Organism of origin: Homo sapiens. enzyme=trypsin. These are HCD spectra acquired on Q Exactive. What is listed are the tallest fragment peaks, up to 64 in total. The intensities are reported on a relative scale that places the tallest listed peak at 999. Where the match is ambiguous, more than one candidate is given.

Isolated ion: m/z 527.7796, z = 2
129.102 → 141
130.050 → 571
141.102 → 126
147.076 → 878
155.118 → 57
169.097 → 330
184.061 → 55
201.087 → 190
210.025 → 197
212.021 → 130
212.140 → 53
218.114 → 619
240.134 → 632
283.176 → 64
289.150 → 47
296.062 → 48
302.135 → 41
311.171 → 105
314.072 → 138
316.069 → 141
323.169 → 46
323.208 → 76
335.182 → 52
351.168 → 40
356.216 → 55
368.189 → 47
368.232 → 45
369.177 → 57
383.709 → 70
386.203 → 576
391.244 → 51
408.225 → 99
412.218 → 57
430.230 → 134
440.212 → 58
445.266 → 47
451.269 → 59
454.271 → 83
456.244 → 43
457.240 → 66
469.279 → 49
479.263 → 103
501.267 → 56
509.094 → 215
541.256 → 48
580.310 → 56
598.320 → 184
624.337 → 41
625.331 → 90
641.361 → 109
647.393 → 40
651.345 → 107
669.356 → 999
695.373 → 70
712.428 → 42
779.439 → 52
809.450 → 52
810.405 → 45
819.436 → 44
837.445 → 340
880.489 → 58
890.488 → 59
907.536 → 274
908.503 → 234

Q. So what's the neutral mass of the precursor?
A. (m/z − 1.00728) × 2 = 1053.545 Da.

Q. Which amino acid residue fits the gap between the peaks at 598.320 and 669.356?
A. Between the peaks lies a gap of 71.036, matching alanine (A), for which the residue mass is 71.037.

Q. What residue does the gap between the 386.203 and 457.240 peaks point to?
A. They sit 71.037 apart, and that matches alanine (A) (residue mass 71.037).

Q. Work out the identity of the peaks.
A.
y1	147.076
y2	218.114
y3	289.150
y4	386.203
y5	457.240
y7	625.331
b4	430.230
b6	598.320
b7	669.356
b7(2+)	335.182
b8(2+)	383.709
b9	837.445
y1-NH3	130.050
y2-NH3	201.087
y4-NH3	369.177
y5-NH3	440.212
b2-H2O	212.140
b4-H2O	412.218
b6-H2O	580.310
b7-H2O	651.345
b9-H2O	819.436
a7	641.361
a9	809.450
internal AP-CO	141.102
internal AP	169.097
internal APA	240.134
internal TEA	302.135
internal APAA	311.171
internal PAAPA	408.225
internal PAAPAA	479.263

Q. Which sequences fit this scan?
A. KTEAPAAPAAQ
Estimated probability: 0.99
Other contenders: none found